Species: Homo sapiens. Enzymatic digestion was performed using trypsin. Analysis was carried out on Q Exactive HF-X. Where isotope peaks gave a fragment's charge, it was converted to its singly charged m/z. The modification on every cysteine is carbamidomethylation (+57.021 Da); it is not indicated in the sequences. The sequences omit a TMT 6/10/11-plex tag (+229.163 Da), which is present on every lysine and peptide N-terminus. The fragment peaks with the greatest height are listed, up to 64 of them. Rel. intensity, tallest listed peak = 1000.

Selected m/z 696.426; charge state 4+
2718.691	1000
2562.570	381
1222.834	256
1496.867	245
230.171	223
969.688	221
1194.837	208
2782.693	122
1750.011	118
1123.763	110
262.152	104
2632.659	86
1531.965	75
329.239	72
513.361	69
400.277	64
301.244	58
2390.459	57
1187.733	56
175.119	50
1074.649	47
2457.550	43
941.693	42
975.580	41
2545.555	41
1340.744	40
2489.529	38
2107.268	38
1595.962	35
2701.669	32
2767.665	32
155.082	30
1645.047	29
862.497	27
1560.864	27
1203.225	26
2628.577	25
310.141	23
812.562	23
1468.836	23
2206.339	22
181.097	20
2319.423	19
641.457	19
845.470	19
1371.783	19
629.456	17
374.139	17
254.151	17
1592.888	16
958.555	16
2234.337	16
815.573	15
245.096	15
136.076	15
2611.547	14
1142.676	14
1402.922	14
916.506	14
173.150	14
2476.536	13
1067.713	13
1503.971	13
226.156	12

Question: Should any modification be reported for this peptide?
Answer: Yes, it carries oxidation on M10.

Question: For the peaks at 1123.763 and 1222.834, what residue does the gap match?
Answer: The step is 99.071; valine (V) has residue mass 99.068 and matches it.

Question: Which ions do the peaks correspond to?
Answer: 175.119 y1 +R; 262.152 y2 +S; 862.497 y5 +NKE; 975.580 y6 +L; 1074.649 y7 +V; 1187.733 y8 +I; 1560.864 y11 +PM[+15.9949]E; 329.239 b1 +V; 400.277 b2 +A; 513.361 b3 +I; 969.688 b5 +VK; 1123.763 b7 +PG; 1222.834 b8 +V; 1595.962 b11 +PM[+15.9949]E; 845.470 y5-NH3; 958.555 y6-NH3; 1496.867 y11-CH4SO; 1750.011 y14-CH4SO; 2107.268 y15-CH4SO; 2206.339 y16-CH4SO; 2319.423 y17-CH4SO; 2390.459 y18-CH4SO; 1402.922 b10-CH4SO; 1531.965 b11-CH4SO; 1645.047 b12-CH4SO; 2457.550 b17-CH4SO; 301.244 a1; 941.693 a5; 1194.837 a8; 2782.693 precursor; 254.151 int PGV; 374.139 int PM[+15.9949]E; 641.457 int AIVK; 230.171 cleaved tag

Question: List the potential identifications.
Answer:
1) VAIVKPGVPM[+15.9949]EIVLNKESR, secure, 99%

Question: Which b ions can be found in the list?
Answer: b1, b2, b3, b5, b7, b8 and b11.